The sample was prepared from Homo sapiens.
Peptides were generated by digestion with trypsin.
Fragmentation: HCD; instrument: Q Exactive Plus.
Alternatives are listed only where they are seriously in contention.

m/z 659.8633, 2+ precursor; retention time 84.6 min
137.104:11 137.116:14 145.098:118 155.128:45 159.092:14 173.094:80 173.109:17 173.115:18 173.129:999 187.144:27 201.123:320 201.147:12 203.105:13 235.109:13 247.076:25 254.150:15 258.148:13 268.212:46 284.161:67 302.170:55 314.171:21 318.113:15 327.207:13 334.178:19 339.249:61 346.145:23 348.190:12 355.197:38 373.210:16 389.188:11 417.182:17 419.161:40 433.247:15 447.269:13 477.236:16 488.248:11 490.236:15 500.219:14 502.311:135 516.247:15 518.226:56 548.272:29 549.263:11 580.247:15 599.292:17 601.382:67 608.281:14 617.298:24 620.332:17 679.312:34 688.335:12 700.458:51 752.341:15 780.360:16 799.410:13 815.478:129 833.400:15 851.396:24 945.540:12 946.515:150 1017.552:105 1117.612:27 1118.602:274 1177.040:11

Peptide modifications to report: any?
Yes, list a heavy SILAC label on K12.

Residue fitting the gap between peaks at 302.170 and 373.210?
The residue mass of alanine (A) is 71.037, which matches the gap of 71.040.

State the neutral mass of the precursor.
1317.712 Da, which is the difference m/z − 1.00728 multiplied by 2.

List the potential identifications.
TVTAMDVVYALK[Label:13C(6)15N(2)] (prob. 0.99)

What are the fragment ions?
y1-H2O: 137.116
internal-TA-CO: 145.098
y1: 155.128
internal-TA: 173.094
a2: 173.129
b2: 201.123
internal-YA: 235.109
internal-MD: 247.076
y2: 268.212
b3-H2O: 284.161
b3: 302.170
internal-DVV: 314.171
internal-AMD: 318.113
internal-VYA: 334.178
y3: 339.249
internal-MDV: 346.145
internal-YAL: 348.190
b4-H2O: 355.197
b4: 373.210
internal-AMDV: 417.182
internal-TAMD: 419.161
internal-VVYA: 433.247
internal-DVVY: 477.236
y4: 502.311
y5: 601.382
y6: 700.458
b8-H2O: 799.410
y7: 815.478
y8: 946.515
y9: 1017.552
y10: 1118.602

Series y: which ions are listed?
y1, y2, y3, y4, y5, y6, y7, y8, y9 and y10.